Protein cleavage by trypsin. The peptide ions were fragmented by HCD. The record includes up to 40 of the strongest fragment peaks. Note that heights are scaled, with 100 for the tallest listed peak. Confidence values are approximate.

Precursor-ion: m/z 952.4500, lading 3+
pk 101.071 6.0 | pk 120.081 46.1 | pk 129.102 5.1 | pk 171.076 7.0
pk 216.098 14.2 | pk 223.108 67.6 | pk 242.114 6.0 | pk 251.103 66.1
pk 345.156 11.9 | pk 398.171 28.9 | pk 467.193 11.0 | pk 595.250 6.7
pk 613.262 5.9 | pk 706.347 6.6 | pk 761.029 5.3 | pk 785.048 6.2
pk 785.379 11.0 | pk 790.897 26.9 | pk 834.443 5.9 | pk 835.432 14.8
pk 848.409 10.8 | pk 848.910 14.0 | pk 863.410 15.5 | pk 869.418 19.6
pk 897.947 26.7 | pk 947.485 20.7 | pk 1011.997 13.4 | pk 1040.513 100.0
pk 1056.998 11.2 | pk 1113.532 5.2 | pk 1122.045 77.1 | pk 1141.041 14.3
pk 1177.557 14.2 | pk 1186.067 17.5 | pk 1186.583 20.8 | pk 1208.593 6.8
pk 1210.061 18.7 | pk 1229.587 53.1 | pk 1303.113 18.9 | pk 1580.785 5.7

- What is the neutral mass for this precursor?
  Evaluating 3 × (m/z − 1.00728) gives 2854.328 Da.

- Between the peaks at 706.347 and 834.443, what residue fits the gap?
  The spacing comes out at 128.096. That corresponds to lysine (K), residue mass 128.095.

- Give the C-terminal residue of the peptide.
  Arginine (R)

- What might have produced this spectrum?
  SYFSQYGEVVDC[Carbamidomethyl]VIMKDKTTNQSR, 99%

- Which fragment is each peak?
  706.347 y(6); 834.443 y(7); 1208.593 y(10); 1580.785 y(13); 790.897 y(13)(2+); 848.409 y(14)(2+); 897.947 y(15)(2+); 947.485 y(16)(2+); 1011.997 y(17)(2+); 1040.513 y(18)(2+); 1122.045 y(19)(2+); 1186.067 y(20)(2+); 1229.587 y(21)(2+); 1303.113 y(22)(2+); 251.103 b(2); 398.171 b(3); 613.262 b(5); 1113.532 y(19)-NH3(2+); 1177.557 y(20)-NH3(2+); 467.193 b(4)-H2O; 595.250 b(5)-H2O; 223.108 a(2); 216.098 internal SQ; 101.071 Q immonium; 120.081 F immonium; 848.910 y(14)(2+)+i